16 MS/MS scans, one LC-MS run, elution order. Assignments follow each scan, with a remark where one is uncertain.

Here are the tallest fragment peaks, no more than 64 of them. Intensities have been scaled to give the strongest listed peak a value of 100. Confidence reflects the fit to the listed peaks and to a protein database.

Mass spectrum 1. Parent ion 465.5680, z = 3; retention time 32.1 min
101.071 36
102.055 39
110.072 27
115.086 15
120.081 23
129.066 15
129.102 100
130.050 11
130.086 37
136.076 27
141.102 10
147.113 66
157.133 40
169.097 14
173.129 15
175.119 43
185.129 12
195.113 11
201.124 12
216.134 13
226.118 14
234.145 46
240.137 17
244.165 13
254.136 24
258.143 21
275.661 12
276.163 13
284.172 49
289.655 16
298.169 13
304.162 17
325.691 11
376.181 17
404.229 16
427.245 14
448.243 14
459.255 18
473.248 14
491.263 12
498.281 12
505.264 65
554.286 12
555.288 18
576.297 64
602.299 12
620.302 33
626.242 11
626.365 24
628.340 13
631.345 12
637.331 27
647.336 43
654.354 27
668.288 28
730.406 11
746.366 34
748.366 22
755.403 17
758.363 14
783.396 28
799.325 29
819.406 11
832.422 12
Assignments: immonium Q (101.071); immonium E (102.055); immonium F (120.081); y_1-18 (129.102); y_1-17 (130.086); y_1 (147.113); y_2-18 (216.134); y_2 (234.145); b_3 (404.229); y_4 (448.243); b_4-18 (473.248); b_4 (491.263); y_5 (505.264); y_6 (576.297); b_5-18 (602.299); b_5 (620.302); y_7 (647.336); b_6 (748.366); y_8-17 (758.363); b_7 (819.406)
Rank 1: KFQSEQAAGS[Formyl]VSK - fairly confident

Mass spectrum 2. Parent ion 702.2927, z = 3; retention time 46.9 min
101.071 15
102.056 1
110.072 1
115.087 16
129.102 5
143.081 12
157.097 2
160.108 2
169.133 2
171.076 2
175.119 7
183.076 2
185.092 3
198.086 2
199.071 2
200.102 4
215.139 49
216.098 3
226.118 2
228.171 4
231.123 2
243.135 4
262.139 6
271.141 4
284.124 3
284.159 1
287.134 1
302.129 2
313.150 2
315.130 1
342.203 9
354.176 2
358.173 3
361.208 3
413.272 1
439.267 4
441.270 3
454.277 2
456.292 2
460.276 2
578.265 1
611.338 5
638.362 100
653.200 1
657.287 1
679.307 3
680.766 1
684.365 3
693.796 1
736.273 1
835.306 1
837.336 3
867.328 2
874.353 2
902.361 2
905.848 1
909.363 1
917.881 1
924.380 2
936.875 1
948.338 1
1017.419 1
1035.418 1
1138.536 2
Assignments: immonium Q (101.071); immonium E (102.056); immonium H (110.072); a_2 (115.087); b_2 (143.081); y_2 (215.139); b_3 (271.141); y_3-18 (284.159); AQS internal (287.134); QSP internal (313.150); PQQ internal (354.176); b_4 (358.173); PQQHS internal (578.265); y_16^2 (874.353); b_17^2 (902.361); y_17-17^2 (909.363); b_18-18^2 (936.875); y_19^2 (1017.419)
Rank 1: AAQSPQQHSSGDPTEEESPV with an aluminium ion in place of three protons (+23.958 Da); the site is not settled - tentative

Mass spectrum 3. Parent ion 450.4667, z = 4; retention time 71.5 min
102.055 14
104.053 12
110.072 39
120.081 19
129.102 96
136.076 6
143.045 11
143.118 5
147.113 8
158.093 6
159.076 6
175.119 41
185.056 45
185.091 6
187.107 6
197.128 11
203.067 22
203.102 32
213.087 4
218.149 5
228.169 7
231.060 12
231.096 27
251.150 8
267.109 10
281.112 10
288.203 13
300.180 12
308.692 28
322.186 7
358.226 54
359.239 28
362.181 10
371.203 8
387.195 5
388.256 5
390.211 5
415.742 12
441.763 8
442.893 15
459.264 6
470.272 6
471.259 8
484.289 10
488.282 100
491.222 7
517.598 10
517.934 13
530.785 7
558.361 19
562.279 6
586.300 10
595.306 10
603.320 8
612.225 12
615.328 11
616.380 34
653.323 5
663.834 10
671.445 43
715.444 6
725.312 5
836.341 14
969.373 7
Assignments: immonium E (102.055); immonium H (110.072); y_1-17 (158.093); y_1 (175.119); a_2 (203.067); ET-28 internal (203.102); ET-18 internal (213.087); VK internal (228.169); b_2 (231.060); ET internal (231.096); LH internal (251.150); HE internal (267.109); y_2 (288.203); y_5-17^2 (300.180); y_5^2 (308.692); y_6^2 (358.226); y_3 (359.239); y_7^2 (415.742); y_11^3 (442.893); y_4-18 (470.272); y_4-17 (471.259); y_4 (488.282); y_9^2 (530.785); y_10-18^2 (586.300); y_10^2 (595.306); y_5 (616.380); y_11^2 (663.834); y_6 (715.444); b_8 (969.373)
Rank 1: DDT[Formyl]LHETEDVKEAIR - leaning; or [Formyl]-DDTLHETEDVKEAIR - doubtful

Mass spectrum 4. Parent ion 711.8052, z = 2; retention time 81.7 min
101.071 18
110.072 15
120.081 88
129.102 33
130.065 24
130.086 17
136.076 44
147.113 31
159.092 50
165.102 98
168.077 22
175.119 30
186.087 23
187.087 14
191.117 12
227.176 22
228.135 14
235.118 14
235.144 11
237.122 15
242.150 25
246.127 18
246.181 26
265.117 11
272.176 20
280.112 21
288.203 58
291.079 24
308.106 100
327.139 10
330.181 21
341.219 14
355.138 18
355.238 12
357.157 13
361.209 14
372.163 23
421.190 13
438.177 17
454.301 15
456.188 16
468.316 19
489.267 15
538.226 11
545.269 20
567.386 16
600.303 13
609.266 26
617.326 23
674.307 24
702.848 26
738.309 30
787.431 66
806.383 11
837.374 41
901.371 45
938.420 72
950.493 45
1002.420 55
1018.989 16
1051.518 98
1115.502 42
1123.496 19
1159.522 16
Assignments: immonium F (120.081); immonium Y (136.076); y_1 (175.119); a_2 (280.112); b_2 (308.106); b_3 (421.190); y_4 (538.226); y_5-64 (545.269); y_5 (609.266); y_6-64 (674.307); y_6 (738.309); y_7-64 (837.374); y_7 (901.371); y_8-64 (938.420); y_8 (1002.420); y_9 (1115.502)
Rank 1: FC[Carbamidomethyl]LTYEAS[Formyl]M[Oxidation]TR - tentative; or FC[Carbamidomethyl]LTYEASM[Oxidation]T[Formyl]R - doubtful

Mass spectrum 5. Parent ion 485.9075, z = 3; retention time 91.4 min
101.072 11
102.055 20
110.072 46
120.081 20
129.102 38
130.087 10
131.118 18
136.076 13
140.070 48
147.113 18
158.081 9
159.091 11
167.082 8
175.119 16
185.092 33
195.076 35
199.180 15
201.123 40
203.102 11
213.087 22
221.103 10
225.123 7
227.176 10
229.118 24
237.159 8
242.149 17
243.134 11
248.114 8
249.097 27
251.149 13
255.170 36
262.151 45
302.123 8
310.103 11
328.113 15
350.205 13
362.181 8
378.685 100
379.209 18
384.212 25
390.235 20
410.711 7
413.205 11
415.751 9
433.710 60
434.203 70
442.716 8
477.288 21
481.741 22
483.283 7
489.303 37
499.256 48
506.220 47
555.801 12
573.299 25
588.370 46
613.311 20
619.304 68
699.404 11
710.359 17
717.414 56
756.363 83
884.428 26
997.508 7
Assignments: immonium Q (101.072); a_1 (102.055); immonium H (110.072); y_1 (175.119); LL-28 internal (199.180); DL-28 internal (201.123); a_2 (203.102); b_2-18 (213.087); LL internal (227.176); DL internal (229.118); LQ internal (242.149); HL internal (251.149); y_2 (262.151); b_3-18 (328.113); y_6^2 (378.685); LQH internal (379.209); y_7-18^2 (433.710); y_7-17^2 (434.203); y_7^2 (442.716); y_8^2 (499.256); y_4 (506.220); y_9^2 (555.801); y_10^2 (613.311); y_5 (619.304); y_6 (756.363); y_7 (884.428); y_8 (997.508)
Rank 1: ETDLLQHLS[Formyl]ESR - fairly confident

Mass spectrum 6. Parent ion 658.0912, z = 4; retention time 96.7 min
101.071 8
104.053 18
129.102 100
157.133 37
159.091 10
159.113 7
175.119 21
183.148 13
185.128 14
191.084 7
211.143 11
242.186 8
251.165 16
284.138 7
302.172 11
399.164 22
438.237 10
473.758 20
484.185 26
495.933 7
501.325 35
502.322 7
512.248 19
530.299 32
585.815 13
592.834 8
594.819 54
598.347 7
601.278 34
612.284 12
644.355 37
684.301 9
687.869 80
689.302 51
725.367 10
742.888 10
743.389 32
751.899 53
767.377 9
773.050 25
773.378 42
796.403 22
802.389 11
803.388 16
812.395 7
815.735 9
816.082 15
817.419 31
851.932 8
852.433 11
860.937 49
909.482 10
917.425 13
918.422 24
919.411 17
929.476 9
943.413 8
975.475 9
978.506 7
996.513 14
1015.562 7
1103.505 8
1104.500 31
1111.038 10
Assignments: no assignments
Rank 1: no peptide assigned

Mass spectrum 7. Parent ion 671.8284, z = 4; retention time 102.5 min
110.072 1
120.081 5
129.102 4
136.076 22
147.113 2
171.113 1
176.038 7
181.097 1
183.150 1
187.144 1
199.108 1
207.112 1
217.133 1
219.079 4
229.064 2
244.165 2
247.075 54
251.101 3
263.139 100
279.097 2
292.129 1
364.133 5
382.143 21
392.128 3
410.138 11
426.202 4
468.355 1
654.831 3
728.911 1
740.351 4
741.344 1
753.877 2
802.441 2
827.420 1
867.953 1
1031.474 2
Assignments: immonium H (110.072); immonium F (120.081); y_1-18 (129.102); immonium Y (136.076); y_1 (147.113); y_2 (244.165); y_11^2 (654.831); b_7 (740.351); y_13^2 (753.877); y_14^2 (827.420); b_9 (1031.474)
Rank 1: ARGDGPWYQFPTPEKEFID[Dehydrated]HSPK - doubtful; or ARGDGPWYQFPTPEKEFIDHS[Dehydrated]PK - doubtful; or ARGDGPWYQFPTPE[Dehydrated]KEFIDHSPK - doubtful; or ARGDGPWYQFPTPEKE[Dehydrated]FIDHSPK - doubtful

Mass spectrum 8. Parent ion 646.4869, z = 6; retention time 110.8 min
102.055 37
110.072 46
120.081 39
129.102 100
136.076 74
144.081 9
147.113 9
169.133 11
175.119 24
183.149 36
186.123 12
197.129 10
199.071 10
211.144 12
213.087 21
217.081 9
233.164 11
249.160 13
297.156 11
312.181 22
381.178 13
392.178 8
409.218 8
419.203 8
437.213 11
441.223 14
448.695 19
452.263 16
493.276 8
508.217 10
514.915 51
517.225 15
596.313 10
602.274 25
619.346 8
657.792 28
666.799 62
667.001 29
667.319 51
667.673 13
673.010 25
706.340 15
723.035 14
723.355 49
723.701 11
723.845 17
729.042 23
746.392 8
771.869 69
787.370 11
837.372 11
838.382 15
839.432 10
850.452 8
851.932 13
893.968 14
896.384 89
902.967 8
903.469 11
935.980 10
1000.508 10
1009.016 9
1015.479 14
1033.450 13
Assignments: a_1 (102.055); immonium H (110.072); immonium F (120.081); immonium Y (136.076); PV-28 internal (169.133); y_1 (175.119); LP-28 internal (183.149); GK internal (186.123); PV internal (197.129); SE-18 internal (199.071); LP internal (211.144); PD internal (213.087); SE internal (217.081); b_3-18 (297.156); y_2 (312.181); LHAS internal (409.218); EGLH internal (437.213); y_3 (441.223); y_7^2 (448.695); b_5-18 (493.276); y_8-18^2 (508.217); y_13^3 (514.915); y_8^2 (517.225); y_10^2 (602.274); y_11-18^2 (657.792); y_11^2 (666.799); b_18^3 (673.010); y_12^2 (723.355); b_13-18^2 (746.392); y_13^2 (771.869); b_15-18^2 (850.452); b_16-18^2 (893.968); y_7 (896.384); b_16^2 (902.967); b_16^2+i (903.469); b_18-17^2 (1000.508); b_18^2 (1009.016); y_8 (1033.450)
Rank 1: EGKPVYIS[Formyl]LPHFLHASPDVSEPIEGLHPNEDEHR - doubtful; or EGKPVYISLPHFLHAS[Formyl]PDVSEPIEGLHPNEDEHR - doubtful

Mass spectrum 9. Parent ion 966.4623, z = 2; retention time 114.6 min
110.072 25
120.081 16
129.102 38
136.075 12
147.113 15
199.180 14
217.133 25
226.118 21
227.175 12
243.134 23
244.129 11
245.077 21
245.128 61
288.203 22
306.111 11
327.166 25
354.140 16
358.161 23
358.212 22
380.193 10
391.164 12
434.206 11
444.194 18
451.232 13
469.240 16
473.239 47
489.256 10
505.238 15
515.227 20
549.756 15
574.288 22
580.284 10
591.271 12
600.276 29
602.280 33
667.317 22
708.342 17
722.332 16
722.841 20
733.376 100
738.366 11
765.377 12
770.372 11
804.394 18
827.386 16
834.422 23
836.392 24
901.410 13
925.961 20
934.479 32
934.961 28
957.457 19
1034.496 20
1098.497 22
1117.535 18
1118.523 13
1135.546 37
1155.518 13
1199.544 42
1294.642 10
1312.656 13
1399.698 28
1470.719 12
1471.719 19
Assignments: immonium H (110.072); immonium F (120.081); PF-28 internal (217.133); b_2-18 (226.118); y_2-18 (243.134); b_2 (244.129); DE internal (245.077); PF internal (245.128); b_3-64 (327.166); y_3-18 (358.161); PFL internal (358.212); b_3 (391.164); b_4-18 (444.194); b_5-64 (469.240); PFLD internal (473.239); y_4 (489.256); b_5-18 (515.227); b_11^2 (549.756); b_12-18^2 (591.271); b_12^2 (600.276); PFLDE internal (602.280); b_14^2 (722.332); b_14^2+i (722.841); y_6 (733.376); b_15-17^2 (770.372); b_16-18^2 (827.386); y_7 (834.422); b_16^2 (836.392); prec-18^2 (957.457); b_11-64 (1034.496); b_11 (1098.497); b_12-64 (1135.546); b_12 (1199.544); y_12-18 (1294.642); y_12 (1312.656); y_14 (1470.719); y_14+i (1471.719)
Rank 1: KS[Formyl]M[Oxidation]AASGNLGHTPFLDEL - leaning; or [Formyl]-KSM[Oxidation]AASGNLGHTPFLDEL - doubtful

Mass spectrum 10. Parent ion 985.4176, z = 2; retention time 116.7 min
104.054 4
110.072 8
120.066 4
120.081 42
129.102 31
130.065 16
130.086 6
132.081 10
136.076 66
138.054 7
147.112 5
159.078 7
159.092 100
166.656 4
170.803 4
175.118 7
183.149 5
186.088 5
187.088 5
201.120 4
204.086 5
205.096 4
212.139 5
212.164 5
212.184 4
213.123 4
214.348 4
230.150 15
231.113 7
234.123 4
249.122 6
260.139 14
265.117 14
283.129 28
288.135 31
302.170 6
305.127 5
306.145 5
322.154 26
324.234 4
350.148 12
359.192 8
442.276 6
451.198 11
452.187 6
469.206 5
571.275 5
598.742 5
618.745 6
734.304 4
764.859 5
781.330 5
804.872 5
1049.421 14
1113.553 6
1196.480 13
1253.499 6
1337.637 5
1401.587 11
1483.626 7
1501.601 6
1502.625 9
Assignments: immonium M (104.054); y_1 (120.066); immonium F (120.081); immonium Y (136.076); immonium W (159.092); NA internal (186.088); FG internal (205.096); b_2-18 (212.139); b_2-17 (213.123); b_2 (230.150); FT-18 internal (231.113); FT internal (249.122); TW-28 internal (260.139); y_2-18 (265.117); y_2 (283.129); TW internal (288.135); GFT internal (306.145); WY-28 internal (322.154); WY internal (350.148); b_3 (359.192); y_3-18 (451.198); y_3 (469.206); b_10^2 (598.742); b_11-17^2 (618.745); b_9 (1049.421); b_10 (1196.480); b_11 (1253.499); b_13-18 (1483.626); b_13 (1501.601)
Rank 1: TKEEM[Oxidation]S[Formyl]NANFGFTWYT - leaning

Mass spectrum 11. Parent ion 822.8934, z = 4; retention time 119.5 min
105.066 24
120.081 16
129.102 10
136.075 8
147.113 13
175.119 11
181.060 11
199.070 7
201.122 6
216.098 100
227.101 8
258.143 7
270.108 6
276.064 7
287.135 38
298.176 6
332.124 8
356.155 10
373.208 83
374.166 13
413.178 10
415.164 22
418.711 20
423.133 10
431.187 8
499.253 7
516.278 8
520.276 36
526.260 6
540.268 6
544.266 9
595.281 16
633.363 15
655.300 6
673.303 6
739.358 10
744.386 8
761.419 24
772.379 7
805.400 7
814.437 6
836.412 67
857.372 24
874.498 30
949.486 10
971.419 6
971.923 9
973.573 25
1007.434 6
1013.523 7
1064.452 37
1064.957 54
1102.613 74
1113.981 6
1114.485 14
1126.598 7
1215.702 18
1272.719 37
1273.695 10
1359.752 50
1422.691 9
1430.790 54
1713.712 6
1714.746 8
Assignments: immonium F (120.081); y_1-18 (129.102); immonium Y (136.075); y_1 (147.113); y_2-18 (258.143); b_2 (276.064); PMAD internal (415.164); y_8^2 (418.711); b_3 (423.133); y_4 (540.268); y_7 (739.358); y_8 (836.412); b_15^2 (857.372); y_9 (949.486); b_17^2 (971.419); b_17^2+i (971.923); b_19^2 (1064.452); b_19^2+i (1064.957); b_20^2 (1113.981); b_20^2+i (1114.485); b_15 (1713.712)
Rank 1: DC[Carbamidomethyl]FIVYQGHH[Carbamidomethyl]GDVGAPMADVILPGAAYTEK - doubtful; or DC[Carbamidomethyl]FIVYQGH[Carbamidomethyl]HGDVGAPMADVILPGAAYTEK - doubtful

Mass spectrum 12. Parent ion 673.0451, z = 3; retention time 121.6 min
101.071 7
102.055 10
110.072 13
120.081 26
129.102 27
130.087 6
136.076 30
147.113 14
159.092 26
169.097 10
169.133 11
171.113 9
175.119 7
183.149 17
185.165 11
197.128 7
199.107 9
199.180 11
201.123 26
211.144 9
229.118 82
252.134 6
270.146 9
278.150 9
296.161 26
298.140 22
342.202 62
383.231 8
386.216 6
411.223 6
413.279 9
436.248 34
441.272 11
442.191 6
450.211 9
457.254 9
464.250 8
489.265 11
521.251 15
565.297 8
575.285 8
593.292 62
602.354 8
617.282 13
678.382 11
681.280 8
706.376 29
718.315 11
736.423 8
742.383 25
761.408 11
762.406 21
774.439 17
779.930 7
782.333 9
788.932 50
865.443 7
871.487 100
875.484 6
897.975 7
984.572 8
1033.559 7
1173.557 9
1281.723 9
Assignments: immonium Q (101.071); immonium E (102.055); y_1-18 (129.102); y_1-17 (130.087); y_1 (147.113); PA internal (169.097); VP-28 internal (169.133); PT-28 internal (171.113); IP-28 internal (183.149); VP internal (197.128); PT internal (199.107); a_2 (201.123); IP internal (211.144); b_2 (229.118); TPA-18 internal (252.134); TPA internal (270.146); PPT-18 internal (278.150); PPT internal (296.161); PAE internal (298.140); b_3 (342.202); IPTA internal (383.231); PAEI internal (411.223); a_4 (413.279); y_8^2 (436.248); b_4 (441.272); PPTPA internal (464.250); y_4 (489.265); PPTPAE internal (593.292); y_5 (602.354); b_7 (736.423); y_7 (774.439); y_15-18^2 (779.930); y_15^2 (788.932); y_8 (871.487); y_9 (984.572); b_10 (1033.559)
Rank 1: VELVPPTPAEIPTAIQS[Formyl]VK - fairly confident

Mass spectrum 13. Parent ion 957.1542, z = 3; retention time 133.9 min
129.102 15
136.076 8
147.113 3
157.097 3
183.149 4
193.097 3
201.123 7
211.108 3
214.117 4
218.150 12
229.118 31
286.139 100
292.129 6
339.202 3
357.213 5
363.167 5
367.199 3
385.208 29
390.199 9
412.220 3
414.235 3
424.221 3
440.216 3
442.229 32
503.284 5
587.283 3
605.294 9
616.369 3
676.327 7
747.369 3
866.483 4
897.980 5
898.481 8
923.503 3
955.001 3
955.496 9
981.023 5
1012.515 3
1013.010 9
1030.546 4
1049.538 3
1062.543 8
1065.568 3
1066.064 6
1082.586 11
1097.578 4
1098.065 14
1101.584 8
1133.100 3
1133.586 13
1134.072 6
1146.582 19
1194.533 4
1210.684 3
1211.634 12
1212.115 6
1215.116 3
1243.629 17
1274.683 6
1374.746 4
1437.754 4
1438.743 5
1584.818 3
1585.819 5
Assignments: y_1-18 (129.102); immonium Y (136.076); y_1 (147.113); GV internal (157.097); a_2 (201.123); b_2-18 (211.108); GVG internal (214.117); y_2 (218.150); b_2 (229.118); b_3 (286.139); GYA internal (292.129); a_4 (357.213); GYAA internal (363.167); b_4-18 (367.199); b_4 (385.208); y_4 (390.199); a_5 (414.235); b_5-18 (424.221); DNPI internal (440.216); b_5 (442.229); y_5 (503.284); b_6-18 (587.283); b_6 (605.294); y_6 (616.369); b_7 (676.327); b_8 (747.369); y_16^2 (897.980); y_16^2+i (898.481); y_17^2 (955.001); y_18^2 (1012.515); y_10 (1049.538); y_20-64^2 (1065.568); y_20-64^2+i (1066.064); y_11-64 (1082.586); y_20^2 (1097.578); y_21^2 (1133.100); y_11 (1146.582); y_12-64 (1210.684); y_12 (1274.683); y_13 (1437.754); y_14 (1584.818); y_14+i (1585.819)
Rank 1: [Formyl]-SLGVGYAAVDNPIFYKPNTAM[Oxidation]LLGDAK - leaning; or S[Formyl]LGVGYAAVDNPIFYKPNTAM[Oxidation]LLGDAK - doubtful

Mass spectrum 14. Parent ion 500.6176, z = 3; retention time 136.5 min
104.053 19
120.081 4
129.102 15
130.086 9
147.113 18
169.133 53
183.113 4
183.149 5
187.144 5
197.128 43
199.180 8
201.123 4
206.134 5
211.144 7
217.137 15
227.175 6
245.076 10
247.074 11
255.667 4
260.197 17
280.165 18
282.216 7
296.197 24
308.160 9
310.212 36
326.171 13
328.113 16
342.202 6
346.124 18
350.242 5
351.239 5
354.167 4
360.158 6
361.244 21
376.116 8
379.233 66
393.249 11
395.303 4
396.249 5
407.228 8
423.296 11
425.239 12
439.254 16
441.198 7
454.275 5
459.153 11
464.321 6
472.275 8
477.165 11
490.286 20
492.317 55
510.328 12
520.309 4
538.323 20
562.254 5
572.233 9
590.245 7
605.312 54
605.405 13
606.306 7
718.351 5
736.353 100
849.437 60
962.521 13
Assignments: no assignments
Rank 1: no reliable match

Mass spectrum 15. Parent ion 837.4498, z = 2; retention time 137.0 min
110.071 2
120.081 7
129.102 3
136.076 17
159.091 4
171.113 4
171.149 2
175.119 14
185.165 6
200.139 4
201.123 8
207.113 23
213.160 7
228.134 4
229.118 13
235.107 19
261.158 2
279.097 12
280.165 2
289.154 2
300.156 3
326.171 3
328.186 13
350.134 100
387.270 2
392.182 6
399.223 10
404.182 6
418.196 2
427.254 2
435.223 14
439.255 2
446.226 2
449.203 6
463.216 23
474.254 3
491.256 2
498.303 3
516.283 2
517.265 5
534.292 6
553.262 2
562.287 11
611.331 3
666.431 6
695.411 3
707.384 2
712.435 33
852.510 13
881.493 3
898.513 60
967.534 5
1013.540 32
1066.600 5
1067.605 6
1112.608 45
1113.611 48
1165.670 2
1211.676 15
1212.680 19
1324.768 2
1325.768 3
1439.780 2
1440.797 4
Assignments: immonium Y (136.076); immonium W (159.091); y_1 (175.119); LV-28 internal (185.165); DL-28 internal (201.123); a_2 (207.113); LV internal (213.160); DL internal (229.118); b_2 (235.107); YD internal (279.097); PVT[Formyl] internal (326.171); DLV internal (328.186); b_3 (350.134); y_3 (387.270); YDL internal (392.182); DLVV internal (427.254); a_4 (435.223); PVT[Formyl]L internal (439.255); b_4 (463.216); y_4-18 (498.303); a_5 (534.292); b_5 (562.287); y_6-17 (695.411); y_6 (712.435); y_7-17 (881.493); y_7 (898.513); y_8 (1013.540); y_9 (1112.608); y_9+i (1113.611); y_10 (1211.676); y_10+i (1212.680); y_11 (1324.768); y_11+i (1325.768); y_12 (1439.780)
Rank 1: AYDLVVDWPVT[Formyl]LVR - fairly confident

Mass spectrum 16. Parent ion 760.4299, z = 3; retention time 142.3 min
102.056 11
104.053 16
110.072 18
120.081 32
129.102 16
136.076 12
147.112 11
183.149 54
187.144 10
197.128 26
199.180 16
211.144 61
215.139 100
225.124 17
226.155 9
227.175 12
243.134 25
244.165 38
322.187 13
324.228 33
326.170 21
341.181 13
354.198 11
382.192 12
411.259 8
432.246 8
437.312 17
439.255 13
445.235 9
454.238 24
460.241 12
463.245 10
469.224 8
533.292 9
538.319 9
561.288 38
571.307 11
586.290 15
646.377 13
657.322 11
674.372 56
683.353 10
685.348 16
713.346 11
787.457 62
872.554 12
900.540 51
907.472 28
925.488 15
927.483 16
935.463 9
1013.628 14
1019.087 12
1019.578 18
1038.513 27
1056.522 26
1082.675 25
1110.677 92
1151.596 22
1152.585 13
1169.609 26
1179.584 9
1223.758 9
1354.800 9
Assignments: a_1 (102.056); immonium M (104.053); immonium H (110.072); y_1-18 (129.102); y_1 (147.112); IP-28 internal (183.149); LI-28 internal (199.180); IP internal (211.144); a_2 (215.139); b_2-18 (225.124); y_2-18 (226.155); LI internal (227.175); b_2 (243.134); y_2 (244.165); ALH internal (322.187); IPL internal (324.228); b_3-18 (326.170); y_3-18 (341.181); LHM internal (382.192); IPLI internal (437.312); b_4-18 (439.255); b_8-18^2 (454.238); y_4 (460.241); b_8^2 (463.245); M[Oxidation]ALH internal (469.224); y_5 (561.288); b_5-18 (586.290); b_6-18 (657.322); y_6 (674.372); y_7 (787.457); y_8 (900.540); b_8-18 (907.472); b_8 (925.488); y_9 (1013.628); y_18^2 (1019.087); b_9-18 (1038.513); b_9 (1056.522); y_10 (1110.677); b_10-18 (1151.596); b_10 (1169.609); y_11 (1223.758); y_12 (1354.800)
Rank 1: ELTLM[Oxidation]ALHMIPLILLTTS[Formyl]PK - leaning; or ELTLM[Oxidation]ALHMIPLILLTT[Formyl]SPK - doubtful; or ELTLM[Oxidation]ALHMIPLILLT[Formyl]TSPK - doubtful

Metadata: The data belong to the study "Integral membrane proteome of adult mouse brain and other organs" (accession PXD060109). The sample is from Mus musculus. Conditions of this sample: genotype: wild type; material: heart; extract: integral membrane fraction (carbonate-extracted); time: adult. Protease for the digest: trypsin.